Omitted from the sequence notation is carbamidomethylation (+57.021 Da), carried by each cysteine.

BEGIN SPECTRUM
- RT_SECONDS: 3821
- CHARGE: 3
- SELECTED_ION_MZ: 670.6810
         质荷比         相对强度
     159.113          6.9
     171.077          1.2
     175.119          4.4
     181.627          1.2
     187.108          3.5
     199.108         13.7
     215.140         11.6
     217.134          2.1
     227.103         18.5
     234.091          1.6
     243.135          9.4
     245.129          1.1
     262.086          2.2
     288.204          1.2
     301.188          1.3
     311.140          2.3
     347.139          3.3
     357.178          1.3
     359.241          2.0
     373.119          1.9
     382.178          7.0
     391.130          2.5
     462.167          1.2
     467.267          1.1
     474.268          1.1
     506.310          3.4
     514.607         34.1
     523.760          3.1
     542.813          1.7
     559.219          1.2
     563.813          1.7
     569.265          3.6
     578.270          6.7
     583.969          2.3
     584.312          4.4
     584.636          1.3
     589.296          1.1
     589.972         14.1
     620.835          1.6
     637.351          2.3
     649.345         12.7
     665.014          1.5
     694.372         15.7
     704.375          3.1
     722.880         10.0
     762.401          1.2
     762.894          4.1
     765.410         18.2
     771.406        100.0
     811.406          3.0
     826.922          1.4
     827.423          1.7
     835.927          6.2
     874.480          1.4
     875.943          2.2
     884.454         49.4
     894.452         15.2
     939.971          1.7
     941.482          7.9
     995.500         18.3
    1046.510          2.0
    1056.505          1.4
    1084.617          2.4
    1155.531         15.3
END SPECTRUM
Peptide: IEPEPFGNCLLRPGSPAR [very high]
Molecular formula: C88H140N26O26S | Theoretical neutral mass: 2009.0153 Da | Source protein: Glutathione synthetase (Gss, G3HAP7) | Species: Cricetulus griseus
Identified fragments: y1 at 175.119, int(EP-CO) at 199.108, a2 at 215.140, int(PF-CO) at 217.134, int(EP) at 227.103, b2 at 243.135, int(PF) at 245.129, y10 2+ at 563.813, y6 at 584.312, y16 3+ at 589.972, y11 2+ at 620.835, y12 2+ at 649.345, y13 2+ at 722.880, y14-NH3 2+ at 762.894, y14 2+ at 771.406, y15-H2O 2+ at 826.922, y15-H2O 2+ isotope at 827.423, y15 2+ at 835.927, y16-NH3 2+ at 875.943, y16 2+ at 884.454, y17-H2O 2+ at 939.971

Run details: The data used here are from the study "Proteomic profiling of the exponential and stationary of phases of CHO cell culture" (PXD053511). Organism(s): Cricetulus griseus. Experimental condition: strain: CHO-K1GS (non-antibody producing); material: cell pellet; medium: CD FortiCHO with 4 mM L-glutamine; treatment: cycloheximide before harvest; dose: 100 µg/ml for 5 min; time: 96 h (exponential phase). The digesting enzyme was trypsin. MS/MS on Orbitrap Eclipse, fragmentation by HCD.